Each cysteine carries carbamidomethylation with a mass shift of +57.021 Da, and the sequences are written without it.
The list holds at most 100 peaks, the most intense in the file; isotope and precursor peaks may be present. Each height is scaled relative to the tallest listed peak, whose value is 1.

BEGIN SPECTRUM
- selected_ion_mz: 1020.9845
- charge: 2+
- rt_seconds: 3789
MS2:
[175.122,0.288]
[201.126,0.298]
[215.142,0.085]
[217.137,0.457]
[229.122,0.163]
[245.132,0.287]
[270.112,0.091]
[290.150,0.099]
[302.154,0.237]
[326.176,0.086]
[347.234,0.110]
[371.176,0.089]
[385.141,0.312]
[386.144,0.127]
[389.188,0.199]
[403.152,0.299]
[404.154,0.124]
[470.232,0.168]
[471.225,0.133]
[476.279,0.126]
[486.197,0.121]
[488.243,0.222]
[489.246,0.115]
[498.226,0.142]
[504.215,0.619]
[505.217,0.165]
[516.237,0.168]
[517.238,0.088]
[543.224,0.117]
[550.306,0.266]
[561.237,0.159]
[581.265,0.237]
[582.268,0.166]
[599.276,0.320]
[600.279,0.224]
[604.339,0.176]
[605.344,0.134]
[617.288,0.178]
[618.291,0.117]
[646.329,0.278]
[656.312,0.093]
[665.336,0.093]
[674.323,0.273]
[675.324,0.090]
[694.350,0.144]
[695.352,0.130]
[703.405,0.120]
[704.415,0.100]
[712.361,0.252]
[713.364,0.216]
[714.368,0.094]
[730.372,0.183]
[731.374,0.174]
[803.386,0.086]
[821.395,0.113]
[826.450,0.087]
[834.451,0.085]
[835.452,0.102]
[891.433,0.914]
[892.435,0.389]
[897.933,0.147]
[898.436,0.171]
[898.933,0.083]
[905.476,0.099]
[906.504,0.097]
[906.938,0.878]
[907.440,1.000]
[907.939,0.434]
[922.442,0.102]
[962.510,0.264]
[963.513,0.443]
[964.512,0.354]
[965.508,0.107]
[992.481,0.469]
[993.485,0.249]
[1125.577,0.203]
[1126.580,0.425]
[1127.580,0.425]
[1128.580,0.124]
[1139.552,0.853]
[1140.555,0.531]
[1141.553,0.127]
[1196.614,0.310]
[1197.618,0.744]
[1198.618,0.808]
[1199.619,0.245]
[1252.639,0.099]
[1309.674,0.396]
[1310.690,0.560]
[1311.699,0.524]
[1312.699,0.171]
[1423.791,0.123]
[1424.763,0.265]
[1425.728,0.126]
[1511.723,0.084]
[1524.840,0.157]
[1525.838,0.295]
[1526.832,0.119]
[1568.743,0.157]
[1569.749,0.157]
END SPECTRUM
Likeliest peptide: EVPFGSDGIFTPEDFIDR (0.90)
Mods: none
Elemental formula: C93H133N21O31
Calculated monoisotopic mass: 2039.9476 Da
Intensity explained: 40%
Bond coverage: 12 of 17
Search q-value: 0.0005
Protein: Methionine--tRNA ligase (metS, A0A1D2KGM5)
Protein positions: 341-358
Protein's organism: Brochothrix thermosphacta
Neutral mass: 2039.954 Da
Order taken from the database: E1-V2, S6-G8, P12-E13, F15-I16
Identified fragments:
- 175.122: y_1+
- 201.126: a_2+
- 229.122: b_2+
- 290.150: y_2+
- 302.154: internal-PFG
- 326.176: b_3+
- 389.188: internal-PFGS
- 504.215: internal-PFGSD
- 505.217: internal-PFGSD 13C
- 550.306: y_4+
- 561.237: internal-PFGSDG
- 646.329: y_11-H2O++
- 665.336: y_5+
- 891.433: y_7+
- 892.435: y_7+ 13C
- 897.933: y_16-H2O++
- 898.436: y_16-H2O++ 13C
- 898.933: y_16-H2O++ 13C2
- 906.938: y_16++
- 907.440: y_16++ 13C
- 907.939: y_16++ 13C2
- 992.481: y_8+
- 993.485: y_8+ 13C
- 1139.552: y_9+
- 1140.555: y_9+ 13C
- 1141.553: y_9+ 13C2
- 1252.639: y_10+
- 1511.723: y_13+
- 1568.743: y_14+
- 1569.749: y_14+ 13C

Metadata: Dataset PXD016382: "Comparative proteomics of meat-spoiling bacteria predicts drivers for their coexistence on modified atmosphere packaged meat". Conditions of this sample: material: bacterial cells; medium: meat simulation medium; time: exponential growth phase. Proteins were digested with trypsin. The measurements used Q Exactive HF-X as the mass spectrometer and HCD for fragmentation.